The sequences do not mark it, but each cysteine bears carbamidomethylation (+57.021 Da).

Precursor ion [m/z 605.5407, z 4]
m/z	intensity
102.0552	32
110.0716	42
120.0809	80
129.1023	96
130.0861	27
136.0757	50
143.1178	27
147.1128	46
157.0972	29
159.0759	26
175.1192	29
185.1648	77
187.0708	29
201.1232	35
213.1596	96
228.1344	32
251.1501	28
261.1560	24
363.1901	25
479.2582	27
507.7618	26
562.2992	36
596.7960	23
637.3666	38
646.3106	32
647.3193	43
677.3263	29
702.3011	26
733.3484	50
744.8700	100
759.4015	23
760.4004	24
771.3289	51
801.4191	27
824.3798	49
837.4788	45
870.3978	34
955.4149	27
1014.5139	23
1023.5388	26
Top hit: HIDLTEDLEGNVKYEECINK
Reliability: 0.90
PTMs: only the fixed ones | Chemical formula: C103H163N27O38S | Mass error: -1.5 ppm | Matched intensity: 34% | Bonds covered: 7 of 19 | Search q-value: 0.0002 | From protein: Sulfhydryl light chain (DPMN_131755, A0A9D4JBG8) | Measured neutral mass: 2418.134 Da | Stretches of unproven order: H1-I2, D3-L4, T5-D7, L8-E9, G10-K13, Y14-I18
Annotated peaks:
102.0552	32	immonium E
110.0716	42	immonium H
120.0809	80	?
129.1023	96	y1-H2O
130.0861	27	y1-NH3
136.0757	50	immonium Y
143.1178	27	?
147.1128	46	y1
157.0972	29	?
159.0759	26	?
175.1192	29	?
185.1648	77	?
187.0708	29	?
201.1232	35	?
213.1596	96	?
228.1344	32	?
251.1501	28	b2
261.1560	24	y2
363.1901	25	?
479.2582	27	b4
507.7618	26	?
562.2992	36	b5-H2O
596.7960	23	?
637.3666	38	?
646.3106	32	?
647.3193	43	?
677.3263	29	y11++
702.3011	26	?
733.3484	50	?
744.8700	100	?
759.4015	23	?
760.4004	24	?
771.3289	51	?
801.4191	27	?
824.3798	49	b7
837.4788	45	?
870.3978	34	b15-NH3++
955.4149	27	y7
1014.5139	23	?
1023.5388	26	?

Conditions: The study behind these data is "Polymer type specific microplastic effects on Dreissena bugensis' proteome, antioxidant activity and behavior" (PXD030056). The sample was sourced from Dreissena rostriformis bugensis. Sample details: material: digestive gland. Proteins were cut into peptides with trypsin. Instrument used: Q Exactive HF-X.